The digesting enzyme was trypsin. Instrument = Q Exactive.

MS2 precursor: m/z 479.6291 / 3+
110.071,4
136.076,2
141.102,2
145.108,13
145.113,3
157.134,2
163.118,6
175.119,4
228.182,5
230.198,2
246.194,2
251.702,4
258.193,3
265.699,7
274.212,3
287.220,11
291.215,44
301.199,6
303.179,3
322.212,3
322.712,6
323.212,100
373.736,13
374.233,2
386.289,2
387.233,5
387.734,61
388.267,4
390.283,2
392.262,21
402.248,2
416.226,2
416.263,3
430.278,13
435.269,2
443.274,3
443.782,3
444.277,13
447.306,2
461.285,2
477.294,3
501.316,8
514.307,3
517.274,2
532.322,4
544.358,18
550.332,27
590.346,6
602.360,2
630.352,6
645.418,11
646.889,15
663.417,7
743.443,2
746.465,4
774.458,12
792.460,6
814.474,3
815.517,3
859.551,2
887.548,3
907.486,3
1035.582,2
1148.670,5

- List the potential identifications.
  #1 [+144.1021]-LK[+144.1021]DELASTK[+144.1021], high

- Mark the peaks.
  291.215 y1 +K[+144.1021] | 392.262 y2 +T | 550.332 y4 +AS | 663.417 y5 +L | 792.460 y6 +E | 907.486 y7 +D | 590.346 y8^2+ +K[+144.1021] | 258.193 b1 +[+144.1021]-L | 265.699 b2^2+ +K[+144.1021] | 645.418 b3 +D | 323.212 b3^2+ | 774.458 b4 +E | 387.734 b4^2+ | 887.548 b5 +L | 444.277 b5^2+ | 461.285 y3-H2O | 532.322 y4-H2O | 435.269 b5-H2O^2+ | 514.307 b7-H2O^2+ | 230.198 a1 | 746.465 a4 | 859.551 a5 | 517.274 internal K[+144.1021]DE | 145.108 cleaved tag